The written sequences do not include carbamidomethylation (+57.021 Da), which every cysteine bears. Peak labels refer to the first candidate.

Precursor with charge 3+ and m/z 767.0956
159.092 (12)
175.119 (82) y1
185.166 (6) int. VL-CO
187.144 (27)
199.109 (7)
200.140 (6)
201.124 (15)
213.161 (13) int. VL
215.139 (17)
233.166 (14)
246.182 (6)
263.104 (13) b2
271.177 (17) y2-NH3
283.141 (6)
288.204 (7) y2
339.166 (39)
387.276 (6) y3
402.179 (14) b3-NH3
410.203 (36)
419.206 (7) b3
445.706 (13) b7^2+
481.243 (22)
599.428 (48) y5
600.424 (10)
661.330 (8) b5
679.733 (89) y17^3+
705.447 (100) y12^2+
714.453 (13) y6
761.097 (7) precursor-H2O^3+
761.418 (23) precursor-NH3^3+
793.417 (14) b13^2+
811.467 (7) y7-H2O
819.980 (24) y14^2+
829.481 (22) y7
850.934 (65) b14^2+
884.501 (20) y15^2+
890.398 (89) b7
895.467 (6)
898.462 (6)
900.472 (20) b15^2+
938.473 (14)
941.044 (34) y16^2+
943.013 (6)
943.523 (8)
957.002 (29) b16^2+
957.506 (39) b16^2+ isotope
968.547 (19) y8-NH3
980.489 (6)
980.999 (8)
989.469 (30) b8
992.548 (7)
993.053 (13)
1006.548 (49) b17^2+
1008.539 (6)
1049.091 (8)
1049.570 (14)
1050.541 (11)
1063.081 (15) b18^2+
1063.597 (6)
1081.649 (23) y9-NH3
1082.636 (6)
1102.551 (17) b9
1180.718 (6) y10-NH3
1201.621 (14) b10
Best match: FDRLENDVLVIRDDVLVIR (0.99)
Elemental formula: C102H171N29O31 | Calculated mass: 2298.2696 Da | Mass error: -2.0 ppm | Explained intensity: 75% | Bond coverage: 15 of 18 | Order taken from the database: F1-D2, N6-D7, I11-R12

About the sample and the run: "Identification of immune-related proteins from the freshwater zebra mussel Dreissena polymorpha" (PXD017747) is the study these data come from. The sample under study is from Dreissena polymorpha. Protease: trypsin. Instrument of acquisition: Q Exactive HF.